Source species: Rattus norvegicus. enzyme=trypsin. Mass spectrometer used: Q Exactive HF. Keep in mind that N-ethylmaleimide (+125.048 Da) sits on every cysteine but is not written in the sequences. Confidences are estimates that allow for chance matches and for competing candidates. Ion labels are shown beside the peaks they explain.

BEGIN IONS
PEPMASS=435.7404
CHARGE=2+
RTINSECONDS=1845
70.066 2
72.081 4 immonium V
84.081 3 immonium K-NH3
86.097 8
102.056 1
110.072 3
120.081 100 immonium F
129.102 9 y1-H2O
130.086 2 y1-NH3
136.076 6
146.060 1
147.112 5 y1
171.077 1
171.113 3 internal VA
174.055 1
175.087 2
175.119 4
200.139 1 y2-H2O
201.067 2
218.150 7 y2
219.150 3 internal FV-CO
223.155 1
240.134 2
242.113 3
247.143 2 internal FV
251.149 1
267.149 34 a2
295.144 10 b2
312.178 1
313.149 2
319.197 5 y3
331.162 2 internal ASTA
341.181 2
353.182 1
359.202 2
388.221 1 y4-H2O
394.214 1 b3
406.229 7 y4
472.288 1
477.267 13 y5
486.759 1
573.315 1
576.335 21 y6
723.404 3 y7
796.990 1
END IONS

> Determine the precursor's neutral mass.
Mass (neutral) 869.466 Da, computed as (m/z − 1.00728) × 2.

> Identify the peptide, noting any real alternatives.
FFVASTAK
Assignment confidence: near certain

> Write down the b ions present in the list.
b2 and b3.